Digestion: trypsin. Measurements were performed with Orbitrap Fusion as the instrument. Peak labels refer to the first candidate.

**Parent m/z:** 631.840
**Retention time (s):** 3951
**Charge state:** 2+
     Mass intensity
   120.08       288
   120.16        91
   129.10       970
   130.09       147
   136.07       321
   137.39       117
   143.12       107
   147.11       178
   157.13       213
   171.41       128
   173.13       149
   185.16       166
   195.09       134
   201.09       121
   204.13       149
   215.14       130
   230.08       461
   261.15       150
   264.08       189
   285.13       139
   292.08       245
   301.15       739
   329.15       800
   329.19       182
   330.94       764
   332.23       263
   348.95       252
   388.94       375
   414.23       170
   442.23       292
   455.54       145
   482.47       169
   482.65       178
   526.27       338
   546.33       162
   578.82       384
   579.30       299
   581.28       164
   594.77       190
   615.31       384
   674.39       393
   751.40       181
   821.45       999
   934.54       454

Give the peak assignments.
F immonium 120.08, y(1)-H2O+ 129.10, y(1)-NH3+ 130.09, y(1)+ 147.11, y(2)+ 204.13, b(3)+ 230.08, a(4)+ 301.15, b(4)+ 329.15, y(3)+ 332.23, a(5)+ 414.23, b(5)+ 442.23, y(5)+ 546.33, y(6)+ 674.39, y(7)+ 821.45, y(8)+ 934.54

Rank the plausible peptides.
GGDVIFQVDKGK
Match confidence: 0.99
Alternative assignments: none in contention

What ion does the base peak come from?
Peak m/z 821.45 -> y(7)+: the last 7 residues (FQVDKGK), charge 1+.